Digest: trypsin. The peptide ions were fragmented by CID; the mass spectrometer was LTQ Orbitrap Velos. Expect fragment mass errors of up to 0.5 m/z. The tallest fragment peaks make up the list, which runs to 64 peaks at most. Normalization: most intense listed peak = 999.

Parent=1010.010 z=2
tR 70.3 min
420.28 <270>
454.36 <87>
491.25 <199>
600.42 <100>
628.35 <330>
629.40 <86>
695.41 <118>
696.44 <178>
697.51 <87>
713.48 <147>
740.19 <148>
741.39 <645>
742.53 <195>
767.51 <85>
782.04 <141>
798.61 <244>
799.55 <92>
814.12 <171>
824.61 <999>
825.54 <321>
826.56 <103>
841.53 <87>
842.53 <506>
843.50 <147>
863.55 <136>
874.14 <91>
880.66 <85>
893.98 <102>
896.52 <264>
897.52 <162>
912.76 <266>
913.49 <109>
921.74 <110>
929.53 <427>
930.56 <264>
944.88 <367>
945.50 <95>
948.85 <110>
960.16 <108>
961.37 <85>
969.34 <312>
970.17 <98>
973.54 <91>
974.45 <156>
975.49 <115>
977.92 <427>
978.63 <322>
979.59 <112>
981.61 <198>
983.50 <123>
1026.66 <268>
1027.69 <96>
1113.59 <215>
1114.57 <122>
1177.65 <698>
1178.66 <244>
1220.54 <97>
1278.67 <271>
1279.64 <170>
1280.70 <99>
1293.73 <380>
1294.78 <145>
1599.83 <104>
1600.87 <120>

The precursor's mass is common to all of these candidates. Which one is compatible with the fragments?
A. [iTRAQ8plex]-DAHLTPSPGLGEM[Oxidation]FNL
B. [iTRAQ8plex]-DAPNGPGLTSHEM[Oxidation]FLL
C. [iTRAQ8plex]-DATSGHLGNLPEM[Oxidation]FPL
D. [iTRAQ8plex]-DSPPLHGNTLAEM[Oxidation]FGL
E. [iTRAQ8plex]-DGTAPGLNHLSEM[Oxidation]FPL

Option A, [iTRAQ8plex]-DAHLTPSPGLGEM[Oxidation]FNL.

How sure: 99%
Annotated peaks: 896.52 y8 | 1177.65 y11 | 1278.67 y12 | 1599.83 y15 | 420.28 b1 | 491.25 b2 | 628.35 b3 | 741.39 b4 | 842.53 b5 | 1026.66 b7 | 1293.73 b10 | 814.12 b13²⁺ | 824.61 b5-H2O | 600.42 a3 | 713.48 a4 | 629.40 b3 isotope | 742.53 b4 isotope | 825.54 b5-H2O isotope | 843.50 b5 isotope | 897.52 y8 isotope | 1027.69 b7 isotope | 1178.66 y11 isotope | 1279.64 y12 isotope | 1294.78 b10 isotope | 1600.87 y15 isotope